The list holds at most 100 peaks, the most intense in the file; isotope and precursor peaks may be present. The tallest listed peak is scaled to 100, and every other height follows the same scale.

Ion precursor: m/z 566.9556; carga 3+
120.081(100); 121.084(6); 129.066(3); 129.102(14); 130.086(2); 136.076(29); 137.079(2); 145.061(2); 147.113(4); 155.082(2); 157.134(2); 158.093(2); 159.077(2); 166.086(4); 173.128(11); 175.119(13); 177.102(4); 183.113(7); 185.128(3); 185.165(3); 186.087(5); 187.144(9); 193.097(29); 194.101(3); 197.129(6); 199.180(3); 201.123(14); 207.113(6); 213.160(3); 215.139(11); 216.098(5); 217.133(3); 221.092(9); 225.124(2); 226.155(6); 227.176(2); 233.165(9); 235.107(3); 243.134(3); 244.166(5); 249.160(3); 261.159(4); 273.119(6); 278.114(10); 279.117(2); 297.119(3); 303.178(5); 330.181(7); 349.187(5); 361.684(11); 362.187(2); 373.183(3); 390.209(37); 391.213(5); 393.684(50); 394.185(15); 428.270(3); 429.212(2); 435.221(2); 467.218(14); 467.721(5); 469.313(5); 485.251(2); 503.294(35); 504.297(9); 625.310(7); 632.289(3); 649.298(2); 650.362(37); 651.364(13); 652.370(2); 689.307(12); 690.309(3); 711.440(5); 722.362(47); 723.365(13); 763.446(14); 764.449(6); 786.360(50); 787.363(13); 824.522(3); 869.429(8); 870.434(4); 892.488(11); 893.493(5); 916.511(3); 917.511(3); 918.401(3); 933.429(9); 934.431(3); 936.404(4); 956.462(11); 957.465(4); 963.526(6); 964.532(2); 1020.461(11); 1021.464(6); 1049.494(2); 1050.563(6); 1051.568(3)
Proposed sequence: GYGVSGQSAELFISQR 0.99
Modified residues: none
Elemental formula: C74H115N21O25
Monoisotopic mass: 1697.8373 Da
Intensity explained: 53%
Bond coverage: 11 of 15
Source protein: UDP-N-acetylmuramoylalanine--D-glutamate ligase (murD, B5Y8C5)
Protein positions: 21-36
Peptide ends: one end was not made by the enzyme
Residues whose order the peaks leave open: G1-Y2, V4-Q7
Identified fragments:
120.081 → Imm-F
390.209 → y3
650.362 → y5
503.294 → y4
136.076 → Imm-Y
193.097 → a2
763.446 → y6
201.123 → IS internal
651.364 → y5 isotope
175.119 → y1
215.139 → EL-CO internal
892.488 → y7
173.128 → IS-CO internal
278.114 → b3
233.165 → LF-CO internal
504.297 → y4 isotope
221.092 → b2
183.113 → IS-H2O internal
764.449 → y6 isotope
1050.563 → y9
273.119 → SGQ internal
121.084 → Imm-F isotope
963.526 → y8
391.213 → y3 isotope
216.098 → QS internal
303.178 → y2
186.087 → GQ internal
893.493 → y7 isotope
261.159 → LF internal
936.404 → b10
373.183 → y3-NH3
1051.568 → y9 isotope
918.401 → b10-H2O
194.101 → a2 isotope
243.134 → EL internal
1049.494 → b11
137.079 → Imm-Y isotope
158.093 → y1-NH3
279.117 → b3 isotope
159.077 → SA internal
964.532 → y8 isotope
649.298 → b7
145.061 → SG internal
225.124 → EL-H2O internal
652.370 → y5 2nd isotope

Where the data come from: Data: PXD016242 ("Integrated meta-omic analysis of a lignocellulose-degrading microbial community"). Cleaved with trypsin. Fragmentation: HCD; instrument: Q Exactive.